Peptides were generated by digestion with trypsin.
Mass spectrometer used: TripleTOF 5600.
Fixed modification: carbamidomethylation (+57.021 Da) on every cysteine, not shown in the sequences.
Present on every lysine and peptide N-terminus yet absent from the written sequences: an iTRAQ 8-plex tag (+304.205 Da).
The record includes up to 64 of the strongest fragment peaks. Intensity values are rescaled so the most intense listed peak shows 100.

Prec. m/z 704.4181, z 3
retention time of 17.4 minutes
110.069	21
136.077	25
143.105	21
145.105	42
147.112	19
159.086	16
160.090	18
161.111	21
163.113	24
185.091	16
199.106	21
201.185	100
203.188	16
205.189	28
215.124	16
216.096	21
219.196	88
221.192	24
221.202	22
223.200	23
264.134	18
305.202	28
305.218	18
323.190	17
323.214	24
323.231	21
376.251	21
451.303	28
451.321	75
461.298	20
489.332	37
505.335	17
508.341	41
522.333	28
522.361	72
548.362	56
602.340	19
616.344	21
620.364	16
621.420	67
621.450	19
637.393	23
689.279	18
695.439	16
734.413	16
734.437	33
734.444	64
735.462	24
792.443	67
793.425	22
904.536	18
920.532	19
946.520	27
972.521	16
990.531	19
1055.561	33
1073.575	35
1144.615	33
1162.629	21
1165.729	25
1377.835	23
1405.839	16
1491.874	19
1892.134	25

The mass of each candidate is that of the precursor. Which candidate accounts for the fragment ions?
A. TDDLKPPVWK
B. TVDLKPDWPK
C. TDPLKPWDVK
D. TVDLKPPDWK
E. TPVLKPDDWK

B - TVDLKPDWPK. Matched b and y ion counts: 2 for A, 8 for B, 1 for C, 6 for D and 2 for E.

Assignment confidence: 99%
Interpreted peaks: y1 451.321 | y3 734.444 | y2 548.362 | y5 946.520 | b5 1165.729 | b7 1377.835 | b3-H2O 602.340 | b2 505.335 | b3 620.364